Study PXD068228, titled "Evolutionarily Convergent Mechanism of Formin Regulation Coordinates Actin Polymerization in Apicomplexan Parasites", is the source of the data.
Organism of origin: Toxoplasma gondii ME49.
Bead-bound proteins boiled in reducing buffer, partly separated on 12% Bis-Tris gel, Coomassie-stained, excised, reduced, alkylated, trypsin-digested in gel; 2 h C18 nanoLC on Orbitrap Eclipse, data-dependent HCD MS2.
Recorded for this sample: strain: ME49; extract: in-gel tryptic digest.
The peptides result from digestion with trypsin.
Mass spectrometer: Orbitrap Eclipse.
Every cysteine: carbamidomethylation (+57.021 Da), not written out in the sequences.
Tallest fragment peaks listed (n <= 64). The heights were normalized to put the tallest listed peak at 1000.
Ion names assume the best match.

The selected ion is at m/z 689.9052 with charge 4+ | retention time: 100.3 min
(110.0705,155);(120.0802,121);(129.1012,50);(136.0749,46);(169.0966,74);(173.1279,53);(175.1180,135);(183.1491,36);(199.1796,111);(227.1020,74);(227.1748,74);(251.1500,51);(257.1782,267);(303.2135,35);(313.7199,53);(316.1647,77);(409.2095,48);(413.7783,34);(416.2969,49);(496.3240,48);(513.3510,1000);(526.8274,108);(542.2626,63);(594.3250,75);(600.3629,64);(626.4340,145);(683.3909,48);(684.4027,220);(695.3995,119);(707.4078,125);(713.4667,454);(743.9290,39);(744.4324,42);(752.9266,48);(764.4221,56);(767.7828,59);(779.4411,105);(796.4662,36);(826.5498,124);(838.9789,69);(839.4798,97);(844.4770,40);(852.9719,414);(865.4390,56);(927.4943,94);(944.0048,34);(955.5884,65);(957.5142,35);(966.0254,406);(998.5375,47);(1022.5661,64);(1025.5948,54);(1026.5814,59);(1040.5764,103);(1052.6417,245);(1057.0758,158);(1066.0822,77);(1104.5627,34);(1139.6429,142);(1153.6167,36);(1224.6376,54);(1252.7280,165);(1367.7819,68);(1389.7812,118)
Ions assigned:
* 513.35 = y4+
* 713.47 = y6+
* 852.97 = b15++
* 966.03 = b17++
* 257.18 = y4++
* 1052.64 = y9+
* 684.40 = y12++
* 1252.73 = b11+
* 1057.08 = b19-H2O++
* 110.07 = immonium H
* 626.43 = y5+
* 1139.64 = b10+
* 175.12 = y1+
* 707.41 = b6+
* 826.55 = y7+
* 120.08 = immonium F
* 695.40 = b12++
* 1389.78 = b12+
* 199.18 = a2+
* 526.83 = y9++
* 779.44 = b14++
* 1040.58 = b9+
* 927.49 = b8+
* 316.16 = internal PAF
* 1066.08 = b19++
* 594.33 = b5+
* 169.10 = internal PA
* 227.17 = b2+
* 227.10 = internal PE
* 955.59 = y8+
* 1022.57 = b18++
* 600.36 = y10++
* 542.26 = internal PAFPE
* 764.42 = b7+
* 1025.59 = y18++
* 313.72 = y5++
* 251.15 = internal HL
* 416.30 = y3+
* 496.32 = y4-NH3+
* 752.93 = y13++
* 136.07 = immonium Y
* 744.43 = b13++ isotope
* 743.93 = b13++
* 303.21 = y2+
* 413.78 = y7++
Match: LLTEHLGYLVLHPAFPEISLPIKR
Reliability: 0.99
Not ruled out: none
Calculated monoisotopic mass: 2755.5789 Da | Mass error: +4.6 ppm | Bonds covered: 20 of 23 | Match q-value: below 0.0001 | Organism: Toxoplasma gondii | Stretches of unproven order: T3-H5